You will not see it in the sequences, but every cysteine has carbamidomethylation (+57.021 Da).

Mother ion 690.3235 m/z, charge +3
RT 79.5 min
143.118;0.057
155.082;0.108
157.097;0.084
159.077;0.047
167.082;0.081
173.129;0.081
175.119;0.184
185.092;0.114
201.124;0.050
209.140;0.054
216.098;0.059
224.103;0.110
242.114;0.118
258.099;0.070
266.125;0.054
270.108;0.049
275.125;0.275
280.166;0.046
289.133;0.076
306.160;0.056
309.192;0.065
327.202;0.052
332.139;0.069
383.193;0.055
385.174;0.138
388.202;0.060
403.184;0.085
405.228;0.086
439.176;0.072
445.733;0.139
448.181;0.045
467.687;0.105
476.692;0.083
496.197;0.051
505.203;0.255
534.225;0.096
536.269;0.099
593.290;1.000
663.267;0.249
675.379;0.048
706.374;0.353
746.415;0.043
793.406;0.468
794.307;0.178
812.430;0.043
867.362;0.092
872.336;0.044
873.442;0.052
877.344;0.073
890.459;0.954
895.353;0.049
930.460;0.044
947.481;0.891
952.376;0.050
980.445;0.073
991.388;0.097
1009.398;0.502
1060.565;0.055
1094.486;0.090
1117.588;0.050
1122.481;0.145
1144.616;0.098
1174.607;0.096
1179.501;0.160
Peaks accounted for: 175.119 = y1 | 306.160 = y2 | 405.228 = y3 | 536.269 = y4 | 593.290 = y5 | 706.374 = y6 | 793.406 = y7 | 890.459 = y8 | 445.733 = y8²⁺ | 947.481 = y9 | 1060.565 = y10 | 1117.588 = y11 | 1174.607 = y12 | 275.125 = b2 | 403.184 = b3 | 534.225 = b4 | 663.267 = b5 | 332.139 = b5²⁺ | 794.307 = b6 | 895.353 = b7 | 448.181 = b7²⁺ | 952.376 = b8 | 476.692 = b8²⁺ | 1009.398 = b9 | 505.203 = b9²⁺ | 1122.481 = b10 | 1179.501 = b11 | 289.133 = y2-NH3 | 388.202 = y3-NH3 | 930.460 = y9-NH3 | 385.174 = b3-H2O | 877.344 = b7-H2O | 439.176 = b7-H2O²⁺ | 467.687 = b8-H2O²⁺ | 991.388 = b9-H2O | 496.197 = b9-H2O²⁺ | 867.362 = a7 | 1094.486 = a10 | 155.082 = int(GP) | 157.097 = int(PS-CO) | 159.077 = int(TG) | 167.082 = int(PS-H2O) | 173.129 = int(SI-CO) | 185.092 = int(PS) | 201.124 = int(SI) | 216.098 = int(TGG) | 224.103 = int(GPS-H2O) | 242.114 = int(GPS) | 266.125 = int(HQ)
Top hit: HHQMEMTGGLGPSIGMVMR (0.99)
Modified residues: none; Formula: C85H141N27O25S4; Calculated monoisotopic mass: 2067.9475 Da; Bond coverage: 17 of 18; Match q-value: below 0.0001; Precursor neutral mass: 2067.949 Da; Residues whose order the peaks leave open: none

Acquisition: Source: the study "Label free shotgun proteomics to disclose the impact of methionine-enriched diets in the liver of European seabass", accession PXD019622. Sample from Dicentrarchus labrax. Liver protein extracted in urea/thiourea/CHAPS, 2-D cleanup, SP3 preparation, Trypsin/LysC digestion; nanoLC on 50 cm C18 EASY-Spray column coupled to Q Exactive, positive DDA top-10 HCD; TOP3 precursor-intensity label-free quantification. Sample details: material: liver; time: 85 days of feeding. Proteins were digested with trypsin. The experiment used Q Exactive as its mass spectrometer.